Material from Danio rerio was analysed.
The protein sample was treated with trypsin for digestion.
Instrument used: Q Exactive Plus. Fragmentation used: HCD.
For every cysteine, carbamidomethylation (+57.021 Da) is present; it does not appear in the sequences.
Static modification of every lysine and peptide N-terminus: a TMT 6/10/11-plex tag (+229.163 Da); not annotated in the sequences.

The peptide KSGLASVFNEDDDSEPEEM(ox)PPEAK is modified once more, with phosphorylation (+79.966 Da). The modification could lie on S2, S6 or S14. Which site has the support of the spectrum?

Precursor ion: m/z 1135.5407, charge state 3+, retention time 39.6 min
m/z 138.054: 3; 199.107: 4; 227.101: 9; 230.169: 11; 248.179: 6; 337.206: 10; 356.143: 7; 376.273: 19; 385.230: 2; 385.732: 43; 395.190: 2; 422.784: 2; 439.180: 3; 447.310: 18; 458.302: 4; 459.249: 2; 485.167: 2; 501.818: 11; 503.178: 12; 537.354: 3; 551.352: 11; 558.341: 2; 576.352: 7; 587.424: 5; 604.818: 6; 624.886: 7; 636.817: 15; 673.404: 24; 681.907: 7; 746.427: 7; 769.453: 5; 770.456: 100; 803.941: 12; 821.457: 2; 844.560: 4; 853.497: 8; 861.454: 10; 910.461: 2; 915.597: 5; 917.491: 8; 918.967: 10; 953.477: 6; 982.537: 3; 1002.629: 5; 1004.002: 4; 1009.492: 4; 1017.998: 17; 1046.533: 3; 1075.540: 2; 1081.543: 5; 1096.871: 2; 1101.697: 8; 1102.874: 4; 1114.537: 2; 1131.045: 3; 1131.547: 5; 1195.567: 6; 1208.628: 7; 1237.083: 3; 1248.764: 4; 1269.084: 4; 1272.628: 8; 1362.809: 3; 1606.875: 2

It is on S14, making the peptide KSGLASVFNEDDDS(ph)EPEEM(ox)PPEAK. The evidence from b6++ at 501.818, b7++ at 551.352 and b11++ at 803.941 fits S14 and not S6. Putting the modification on S14 matches b6++ at 501.818, b7++ at 551.352 and b11++ at 803.941; putting it on S2 does not.

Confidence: firm
Peak labels:
int. EP-CO 199.107
int. EP 227.101
intact tag 230.169
y4++ 337.206
int. EPE 356.143
y1 376.273
y5++ 385.732
int. PPEA 395.190
b4++ 422.784
y2 447.310
b5++ 458.302
y6++ 459.249
b6++ 501.818
int. PEEM(ox) 503.178
b7++ 551.352
y3-H2O 558.341
y3 576.352
b1 587.424
y9-CH4SO++ 604.818
b8++ 624.886
y9++ 636.817
y4 673.404
b9++ 681.907
b10++ 746.427
y5 770.456
b11++ 803.941
b4 844.560
y6-CH4SO 853.497
b12++ 861.454
b13-NH3++ 910.461
b5 915.597
y6 917.491
b13++ 918.967
b14-H3PO4++ 953.477
y7-CH4SO 982.537
b6 1002.629
b15-H3PO4++ 1017.998
y7 1046.533
b7 1101.697
prec-H3PO4+++ 1102.874
b17-H3PO4++ 1131.045
b17-H3PO4++ isotope 1131.547
b18-H3PO4++ 1195.567
y9-CH4SO 1208.628
b8 1248.764
b19-H3PO4++ 1269.084
y9 1272.628
b9 1362.809
b11 1606.875